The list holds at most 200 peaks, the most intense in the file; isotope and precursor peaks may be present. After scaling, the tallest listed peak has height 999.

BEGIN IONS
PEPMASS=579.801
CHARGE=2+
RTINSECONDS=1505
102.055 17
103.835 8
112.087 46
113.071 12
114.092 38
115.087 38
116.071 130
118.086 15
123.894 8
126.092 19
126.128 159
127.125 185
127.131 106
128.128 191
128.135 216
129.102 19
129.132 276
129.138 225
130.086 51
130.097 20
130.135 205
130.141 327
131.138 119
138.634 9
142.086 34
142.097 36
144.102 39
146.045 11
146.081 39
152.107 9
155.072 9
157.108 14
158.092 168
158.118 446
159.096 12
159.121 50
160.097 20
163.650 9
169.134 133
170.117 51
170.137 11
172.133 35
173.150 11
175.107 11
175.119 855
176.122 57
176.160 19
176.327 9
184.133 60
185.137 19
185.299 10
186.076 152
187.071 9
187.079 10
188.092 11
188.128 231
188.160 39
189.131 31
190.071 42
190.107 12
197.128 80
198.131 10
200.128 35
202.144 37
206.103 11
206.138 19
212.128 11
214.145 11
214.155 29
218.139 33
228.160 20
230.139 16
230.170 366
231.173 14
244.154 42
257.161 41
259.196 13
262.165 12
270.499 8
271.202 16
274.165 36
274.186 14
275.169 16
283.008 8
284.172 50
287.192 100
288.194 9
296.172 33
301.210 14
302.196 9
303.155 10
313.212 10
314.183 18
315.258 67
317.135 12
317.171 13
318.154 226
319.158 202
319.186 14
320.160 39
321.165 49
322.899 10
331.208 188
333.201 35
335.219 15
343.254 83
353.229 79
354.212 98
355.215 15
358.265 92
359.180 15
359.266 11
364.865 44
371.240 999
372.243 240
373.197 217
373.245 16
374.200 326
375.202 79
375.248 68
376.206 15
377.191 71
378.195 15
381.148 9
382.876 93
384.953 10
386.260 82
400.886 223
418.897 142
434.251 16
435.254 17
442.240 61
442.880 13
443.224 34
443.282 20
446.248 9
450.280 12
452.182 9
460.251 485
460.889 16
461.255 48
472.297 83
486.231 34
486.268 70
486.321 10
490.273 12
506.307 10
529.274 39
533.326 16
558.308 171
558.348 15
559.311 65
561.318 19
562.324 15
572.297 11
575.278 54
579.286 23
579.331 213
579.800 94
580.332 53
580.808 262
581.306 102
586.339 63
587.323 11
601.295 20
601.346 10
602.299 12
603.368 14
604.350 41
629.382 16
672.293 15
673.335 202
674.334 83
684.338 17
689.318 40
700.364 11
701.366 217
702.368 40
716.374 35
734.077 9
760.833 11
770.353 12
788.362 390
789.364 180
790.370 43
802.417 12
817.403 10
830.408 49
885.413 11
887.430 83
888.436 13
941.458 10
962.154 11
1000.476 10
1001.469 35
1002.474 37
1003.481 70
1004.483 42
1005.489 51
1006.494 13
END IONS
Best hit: [+229.1629]-GVGDDDPVR
Estimated confidence: 99%
Mods: a TMT 6/10/11-plex tag on the N-terminus
Molecular formula: C45[13C]4H80N13[15N]O18
Calculated monoisotopic mass: 1157.5880 Da
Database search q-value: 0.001
Source protein: Inhibitor of Bruton tyrosine kinase (Ibtk, Q6ZPR6)
Protein positions: 711-719
Order not shown by the fragments: none
Fragment assignments: imm. R-NH3 = 112.09; reporter = 126.13; reporter = 127.13; reporter = 127.13; reporter = 128.13; reporter = 128.14; reporter = 129.13; reporter = 129.14; reporter = 130.14; reporter = 130.14; reporter = 131.14; y1-H2O = 157.11; y1-NH3 = 158.09; y1-NH3 M+1 = 159.10; y1 = 175.12; y1 M+1 = 176.12; cleaved tag = 230.17; cleaved tag M+1 = 231.17; y2-NH3 = 257.16; a1 = 259.20; y2 = 274.19; b1 = 287.19; b1 M+1 = 288.19; y3-H2O = 353.23; y3-NH3 = 354.21; y3-NH3 M+1 = 355.22; a2 = 358.27; a2 M+1 = 359.27; y3 = 371.24; y3 M+1 = 372.24; y3 M+2 = 373.25; b2 = 386.26; b3 = 443.28; y4 = 486.27; b4 = 558.31; b4 M+1 = 559.31; precursor++ = 579.80; y5 = 601.30; y5 M+1 = 602.30; b5 = 673.34; b5 M+1 = 674.33; b6-H2O = 770.35; b6 = 788.36; b6 M+1 = 789.36; b6 M+2 = 790.37; b7 = 885.41

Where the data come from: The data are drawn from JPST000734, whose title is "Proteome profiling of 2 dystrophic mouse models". Organism of origin: Mus musculus. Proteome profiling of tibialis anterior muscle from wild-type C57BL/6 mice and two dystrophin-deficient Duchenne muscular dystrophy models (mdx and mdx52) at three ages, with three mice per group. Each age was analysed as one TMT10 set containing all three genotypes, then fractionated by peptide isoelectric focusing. Digestion was done with trypsin. Instrument: Q Exactive (fragmentation by HCD).